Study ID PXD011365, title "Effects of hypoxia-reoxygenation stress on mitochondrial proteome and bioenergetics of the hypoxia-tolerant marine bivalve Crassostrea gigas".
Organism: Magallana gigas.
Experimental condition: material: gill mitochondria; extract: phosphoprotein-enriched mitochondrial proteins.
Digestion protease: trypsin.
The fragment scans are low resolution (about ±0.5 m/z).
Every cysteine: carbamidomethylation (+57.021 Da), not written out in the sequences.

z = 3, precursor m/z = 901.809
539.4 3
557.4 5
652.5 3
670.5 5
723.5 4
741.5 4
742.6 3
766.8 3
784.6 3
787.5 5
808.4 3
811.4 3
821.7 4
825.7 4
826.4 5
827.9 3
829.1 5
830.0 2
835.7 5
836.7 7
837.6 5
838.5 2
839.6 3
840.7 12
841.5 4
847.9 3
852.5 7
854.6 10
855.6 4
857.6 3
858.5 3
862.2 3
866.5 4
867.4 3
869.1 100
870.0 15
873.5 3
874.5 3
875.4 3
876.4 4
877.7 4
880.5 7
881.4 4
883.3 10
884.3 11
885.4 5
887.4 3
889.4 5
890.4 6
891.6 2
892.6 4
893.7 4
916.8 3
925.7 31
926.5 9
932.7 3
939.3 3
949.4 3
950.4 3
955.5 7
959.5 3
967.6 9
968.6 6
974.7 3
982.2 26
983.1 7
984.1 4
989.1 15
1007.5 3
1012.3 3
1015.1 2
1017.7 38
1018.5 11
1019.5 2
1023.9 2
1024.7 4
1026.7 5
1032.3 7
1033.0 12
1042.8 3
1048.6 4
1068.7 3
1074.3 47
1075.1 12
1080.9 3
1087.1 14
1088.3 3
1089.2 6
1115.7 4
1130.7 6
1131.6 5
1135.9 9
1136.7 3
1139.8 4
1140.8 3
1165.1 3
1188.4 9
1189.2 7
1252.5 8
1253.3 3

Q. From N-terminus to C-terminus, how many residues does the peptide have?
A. 24 residues long.

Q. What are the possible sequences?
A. SLQDIIAILGM(ox)DELSEEDKLTVVR
How sure: high, 99%

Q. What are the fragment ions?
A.
959.5 y(8)
840.7 y(14)²⁺
869.1 y(15)²⁺ +G
925.7 y(16)²⁺ +L
982.2 y(17)²⁺ +I
1017.7 y(18)²⁺ +A
1074.3 y(19)²⁺ +I
1188.4 y(21)²⁺ +DI
557.4 b(5)
670.5 b(6) +I
741.5 b(7) +A
854.6 b(8) +I
967.6 b(9) +L
855.6 b(8) iso1
968.6 b(9) iso1